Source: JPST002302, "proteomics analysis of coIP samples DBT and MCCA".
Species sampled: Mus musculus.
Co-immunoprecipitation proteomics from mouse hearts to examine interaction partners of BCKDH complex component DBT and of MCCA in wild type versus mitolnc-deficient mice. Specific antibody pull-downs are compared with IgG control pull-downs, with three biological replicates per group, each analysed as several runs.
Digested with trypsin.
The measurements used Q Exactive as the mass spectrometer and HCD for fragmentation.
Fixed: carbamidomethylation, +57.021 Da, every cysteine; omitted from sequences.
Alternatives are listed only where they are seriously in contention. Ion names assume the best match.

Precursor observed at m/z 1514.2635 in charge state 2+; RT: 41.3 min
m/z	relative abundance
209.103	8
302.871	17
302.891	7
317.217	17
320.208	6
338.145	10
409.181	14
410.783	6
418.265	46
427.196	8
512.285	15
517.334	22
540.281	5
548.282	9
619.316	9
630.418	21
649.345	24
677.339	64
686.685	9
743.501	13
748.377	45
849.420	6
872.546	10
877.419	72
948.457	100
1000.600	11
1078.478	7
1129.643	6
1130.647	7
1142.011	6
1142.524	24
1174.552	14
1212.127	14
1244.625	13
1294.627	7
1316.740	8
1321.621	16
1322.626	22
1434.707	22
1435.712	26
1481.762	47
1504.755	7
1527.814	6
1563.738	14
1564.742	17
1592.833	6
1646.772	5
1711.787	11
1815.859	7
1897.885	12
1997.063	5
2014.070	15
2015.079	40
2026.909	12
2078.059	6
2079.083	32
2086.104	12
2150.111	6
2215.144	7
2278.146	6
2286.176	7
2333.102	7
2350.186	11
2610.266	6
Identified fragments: [(209.103, "HA internal"), (317.217, "y3"), (338.145, "HAE internal"), (409.181, "HAEA internal"), (418.265, "y4"), (427.196, "b4-H2O"), (517.334, "y5"), (540.281, "b5-H2O"), (548.282, "PIHAE internal"), (619.316, "PIHAEA internal"), (630.418, "y6"), (677.339, "b6-H2O"), (743.501, "y7"), (748.377, "b7-H2O"), (872.546, "y8"), (877.419, "b8-H2O"), (948.457, "b9-H2O"), (1000.600, "y9"), (1129.643, "y10"), (1130.647, "y10 M+1"), (1174.552, "b11-H2O"), (1321.621, "b12-H2O"), (1322.626, "b12-H2O M+1"), (1434.707, "b13-H2O"), (1435.712, "b13-H2O M+1"), (1563.738, "b14-H2O"), (1564.742, "b14-NH3"), (2610.266, "b23")]
Leading candidate: Q[+0.9840]FAPIHAEAPEFIEMSVEQEILVTGIK
Estimated confidence: 85%
Mods: deamidation on Q1
Molecular formula: C138H215N31O43S
Calculated mass: 3026.5311 Da
Explained intensity: 59%
Bond coverage: 8 of 26
From protein: ATP synthase F(1) complex catalytic subunit beta, mitochondrial (Atp5f1b, P56480)
Residues: 162-188
Taxon: Mus musculus
Neutral mass: 3026.512 Da
Order taken from the database: Q1-V17, G25-K27